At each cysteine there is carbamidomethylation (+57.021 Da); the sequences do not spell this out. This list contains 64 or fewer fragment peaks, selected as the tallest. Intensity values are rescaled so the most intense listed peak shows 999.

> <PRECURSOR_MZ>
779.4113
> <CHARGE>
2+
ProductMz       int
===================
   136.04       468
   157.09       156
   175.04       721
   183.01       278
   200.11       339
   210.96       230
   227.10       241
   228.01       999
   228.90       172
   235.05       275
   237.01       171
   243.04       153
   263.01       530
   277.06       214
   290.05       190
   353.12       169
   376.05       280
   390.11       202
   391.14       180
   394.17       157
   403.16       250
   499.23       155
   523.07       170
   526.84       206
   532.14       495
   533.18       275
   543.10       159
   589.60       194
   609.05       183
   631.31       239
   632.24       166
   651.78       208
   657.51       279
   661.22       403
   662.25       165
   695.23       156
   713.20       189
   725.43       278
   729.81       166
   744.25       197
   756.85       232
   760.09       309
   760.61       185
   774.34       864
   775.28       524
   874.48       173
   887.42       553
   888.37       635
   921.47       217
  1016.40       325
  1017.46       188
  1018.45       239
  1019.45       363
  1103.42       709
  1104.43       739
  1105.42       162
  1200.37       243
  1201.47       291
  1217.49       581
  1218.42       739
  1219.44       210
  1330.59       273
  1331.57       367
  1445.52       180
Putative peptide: INLNSELLEEIDR [99%]
PTMs: none
Chemical formula: C66H112N18O25
Calculated mass: 1556.8046 Da
Precursor error: +2.2 ppm
Cleavages seen: 11 of 12
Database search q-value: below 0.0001
Protein: Uncharacterized protein (Tery_3250, Q10ZG0)
Residues: 393-405
Species: Trichodesmium erythraeum
Observed mass: 1556.808 Da
Residues whose order the peaks leave open: I1-N2
Peak identities: 157.09 -> y1-H2O; 175.04 -> y1; 200.11 -> a2; 210.96 -> b2-NH3; 228.01 -> b2; 290.05 -> y2; 403.16 -> y3; 532.14 -> y4; 661.22 -> y5; 662.25 -> y5+i; 774.34 -> y6; 775.28 -> y6+i; 887.42 -> y7; 1016.40 -> y8; 1017.46 -> y8+i; 1103.42 -> y9; 1217.49 -> y10; 1330.59 -> y11

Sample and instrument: This one is from Trichodesmium erythraeum IMS101. Sample details: strain: IMS101. Protein cleavage by trypsin. Acquisition instrument: Orbitrap Fusion. Low-resolution MS/MS; allow 0.5 m/z on fragment masses.